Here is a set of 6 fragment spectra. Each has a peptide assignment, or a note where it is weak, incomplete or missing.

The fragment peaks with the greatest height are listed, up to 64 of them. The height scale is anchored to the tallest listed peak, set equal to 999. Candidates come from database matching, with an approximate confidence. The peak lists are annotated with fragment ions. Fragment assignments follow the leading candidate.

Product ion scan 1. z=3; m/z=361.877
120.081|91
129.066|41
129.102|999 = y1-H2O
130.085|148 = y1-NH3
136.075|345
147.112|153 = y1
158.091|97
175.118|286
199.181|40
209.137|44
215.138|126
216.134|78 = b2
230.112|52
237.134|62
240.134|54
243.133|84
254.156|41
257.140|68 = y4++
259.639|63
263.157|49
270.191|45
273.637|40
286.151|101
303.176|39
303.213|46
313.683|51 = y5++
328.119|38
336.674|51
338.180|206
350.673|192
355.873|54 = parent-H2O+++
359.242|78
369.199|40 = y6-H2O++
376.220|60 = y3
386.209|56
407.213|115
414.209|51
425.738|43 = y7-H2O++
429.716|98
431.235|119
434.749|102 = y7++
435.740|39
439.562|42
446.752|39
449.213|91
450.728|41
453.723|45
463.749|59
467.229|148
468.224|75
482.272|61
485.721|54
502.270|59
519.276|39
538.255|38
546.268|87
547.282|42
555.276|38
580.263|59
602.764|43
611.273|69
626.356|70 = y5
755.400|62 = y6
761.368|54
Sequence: SKLELHTQK, secure, 99%
Modified residues: none; Elemental formula: C47H82N14O15

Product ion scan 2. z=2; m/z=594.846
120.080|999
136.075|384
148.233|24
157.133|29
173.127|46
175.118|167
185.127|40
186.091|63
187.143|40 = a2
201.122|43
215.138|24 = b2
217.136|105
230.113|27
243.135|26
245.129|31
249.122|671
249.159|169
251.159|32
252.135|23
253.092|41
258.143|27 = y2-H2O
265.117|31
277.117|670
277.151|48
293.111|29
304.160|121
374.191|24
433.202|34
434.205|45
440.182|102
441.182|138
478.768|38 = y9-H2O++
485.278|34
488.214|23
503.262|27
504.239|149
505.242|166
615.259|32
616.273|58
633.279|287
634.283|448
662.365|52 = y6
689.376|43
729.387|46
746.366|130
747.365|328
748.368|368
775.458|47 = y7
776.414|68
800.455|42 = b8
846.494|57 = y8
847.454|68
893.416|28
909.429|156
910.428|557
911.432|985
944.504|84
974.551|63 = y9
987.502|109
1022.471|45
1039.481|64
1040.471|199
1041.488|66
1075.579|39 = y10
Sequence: ITQAITATIEK, probable, 90%
Modified residues: none; Elemental formula: C52H93N13O18

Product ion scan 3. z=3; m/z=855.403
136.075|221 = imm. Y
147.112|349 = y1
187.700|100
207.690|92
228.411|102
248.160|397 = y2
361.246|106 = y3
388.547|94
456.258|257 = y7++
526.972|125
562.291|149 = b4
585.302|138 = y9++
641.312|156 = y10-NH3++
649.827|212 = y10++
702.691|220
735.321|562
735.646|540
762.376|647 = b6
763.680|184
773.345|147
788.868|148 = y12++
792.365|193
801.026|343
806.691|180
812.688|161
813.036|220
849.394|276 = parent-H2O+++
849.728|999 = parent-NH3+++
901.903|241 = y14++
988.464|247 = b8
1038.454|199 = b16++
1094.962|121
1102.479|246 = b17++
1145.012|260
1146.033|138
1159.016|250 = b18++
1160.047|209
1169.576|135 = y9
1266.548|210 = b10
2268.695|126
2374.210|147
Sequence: RYLEAEPEYDEEEHREQITK, secure, 99%
Modified residues: none; Elemental formula: C110H166N30O41

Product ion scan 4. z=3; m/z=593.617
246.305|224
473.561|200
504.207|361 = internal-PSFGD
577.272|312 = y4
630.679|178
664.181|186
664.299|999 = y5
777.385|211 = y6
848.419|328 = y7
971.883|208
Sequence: AGAPSFGDVEALSC(+57.02)ELR, probable, 90%
Modified residues: carbamidomethylation on C14; Elemental formula: C75H119N21O27S

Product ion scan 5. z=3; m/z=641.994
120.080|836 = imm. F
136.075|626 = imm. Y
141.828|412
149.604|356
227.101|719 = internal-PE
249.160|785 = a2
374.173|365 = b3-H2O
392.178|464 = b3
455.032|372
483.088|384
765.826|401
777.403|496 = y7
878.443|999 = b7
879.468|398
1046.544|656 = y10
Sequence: YIDLPEFPATSSDSLLR, uncertain, 60%

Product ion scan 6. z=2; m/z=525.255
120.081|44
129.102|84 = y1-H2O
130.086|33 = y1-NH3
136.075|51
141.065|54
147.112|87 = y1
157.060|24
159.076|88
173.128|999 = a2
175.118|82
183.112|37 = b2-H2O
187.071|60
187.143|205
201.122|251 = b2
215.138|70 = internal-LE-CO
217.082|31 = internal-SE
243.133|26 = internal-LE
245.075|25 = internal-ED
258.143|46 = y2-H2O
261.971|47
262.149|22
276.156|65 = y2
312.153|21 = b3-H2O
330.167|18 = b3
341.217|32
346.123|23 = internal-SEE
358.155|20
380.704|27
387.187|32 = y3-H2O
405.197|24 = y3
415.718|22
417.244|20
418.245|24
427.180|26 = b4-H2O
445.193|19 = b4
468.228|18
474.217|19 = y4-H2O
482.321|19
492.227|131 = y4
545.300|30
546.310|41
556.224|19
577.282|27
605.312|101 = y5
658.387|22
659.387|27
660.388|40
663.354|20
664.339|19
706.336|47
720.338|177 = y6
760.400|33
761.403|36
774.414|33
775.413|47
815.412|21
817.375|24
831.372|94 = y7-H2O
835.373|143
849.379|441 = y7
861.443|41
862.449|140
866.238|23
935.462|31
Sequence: SLEDISEEK, secure, 99%
Modified residues: none; Elemental formula: C43H72N10O20

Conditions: Sample from Caenorhabditis elegans. enzyme=trypsin. Acquisition details: instrument Orbitrap Exploris 480, fragmentation HCD.